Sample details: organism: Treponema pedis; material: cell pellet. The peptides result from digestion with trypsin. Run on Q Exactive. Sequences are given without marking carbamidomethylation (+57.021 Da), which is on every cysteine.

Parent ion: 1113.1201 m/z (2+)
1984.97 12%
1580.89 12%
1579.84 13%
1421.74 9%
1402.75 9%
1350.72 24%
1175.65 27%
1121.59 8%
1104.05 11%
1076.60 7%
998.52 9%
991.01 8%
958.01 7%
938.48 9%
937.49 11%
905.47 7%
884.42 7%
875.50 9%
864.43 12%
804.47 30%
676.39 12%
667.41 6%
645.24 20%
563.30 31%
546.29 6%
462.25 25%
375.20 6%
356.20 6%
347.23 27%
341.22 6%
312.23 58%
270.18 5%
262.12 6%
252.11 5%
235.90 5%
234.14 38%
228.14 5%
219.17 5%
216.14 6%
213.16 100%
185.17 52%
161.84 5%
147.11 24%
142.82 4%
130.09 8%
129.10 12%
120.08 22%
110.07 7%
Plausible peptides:
1) IVVIGANHAGTAAINFLTDLSK	99%
Calculated monoisotopic mass: 2224.2216 Da; Error: +1.8 ppm; Explained intensity: 79%; Bond coverage: 14 of 21; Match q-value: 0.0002; From protein: NADH oxidase (TPE_0842, S5ZYX1); Neutral mass: 2224.226 Da; Order not shown by the fragments: I1-V2, I4-N7, G10-A13
Peaks accounted for:
| m/z | ion |
|---|---|
| 110.07 | imm(H) |
| 120.08 | imm(F) |
| 129.10 | y1-H2O |
| 130.09 | y1-NH3 |
| 147.11 | y1 |
| 185.17 | a2 |
| 213.16 | b2 |
| 216.14 | y2-H2O |
| 228.14 | int(IN) |
| 234.14 | y2 |
| 252.11 | int(NH) |
| 262.12 | int(NF) |
| 270.18 | int(VIG) |
| 312.23 | b3 |
| 341.22 | int(VIGA) |
| 347.23 | y3 |
| 375.20 | int(INF) |
| 462.25 | y4 |
| 546.29 | y5-NH3 |
| 563.30 | y5 |
| 667.41 | b7 |
| 676.39 | y6 |
| 804.47 | b8 |
| 875.50 | b9 |
| 937.49 | y8 |
| 998.52 | y20-NH3++ |
| 1175.65 | b13 |
| 1350.72 | y13 |
| 1402.75 | b15 |
| 1421.74 | y14 |